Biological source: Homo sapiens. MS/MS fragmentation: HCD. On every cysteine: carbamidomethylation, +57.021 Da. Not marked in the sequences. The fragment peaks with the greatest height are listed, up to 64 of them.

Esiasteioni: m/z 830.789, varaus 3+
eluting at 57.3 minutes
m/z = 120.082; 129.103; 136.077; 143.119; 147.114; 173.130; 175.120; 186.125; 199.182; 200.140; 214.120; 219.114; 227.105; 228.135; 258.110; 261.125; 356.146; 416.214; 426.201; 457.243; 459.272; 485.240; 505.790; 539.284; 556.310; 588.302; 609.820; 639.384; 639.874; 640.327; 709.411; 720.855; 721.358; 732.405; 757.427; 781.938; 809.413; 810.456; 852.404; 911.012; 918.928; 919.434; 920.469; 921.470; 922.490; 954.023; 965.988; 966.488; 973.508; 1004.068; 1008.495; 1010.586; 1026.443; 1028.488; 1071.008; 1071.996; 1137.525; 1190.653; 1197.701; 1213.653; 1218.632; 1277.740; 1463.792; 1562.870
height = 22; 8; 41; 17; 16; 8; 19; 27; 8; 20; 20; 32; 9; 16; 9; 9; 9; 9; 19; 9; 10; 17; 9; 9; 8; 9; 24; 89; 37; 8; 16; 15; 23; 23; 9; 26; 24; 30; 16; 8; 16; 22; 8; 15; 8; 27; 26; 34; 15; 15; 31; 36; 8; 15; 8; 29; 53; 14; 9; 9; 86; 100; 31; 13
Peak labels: 175.120 (y1), 200.140 (a3), 228.135 (b3), 258.110 (int GEA), 457.243 (a6), 459.272 (y4), 485.240 (b6), 505.790 (y9++), 709.411 (y6), 732.405 (y14++), 781.938 (y15++), 810.456 (y7), 954.023 (y19++), 1010.586 (y9), 1277.740 (y12), 1463.792 (y14), 1562.870 (y15)
Match: GGIGEAVSSAVVGEPGITVTHLAVNR [very likely]
Protein: Transketolase (TKT, P29401)
Protein's organism: Homo sapiens
Observed mass: 2489.345 Da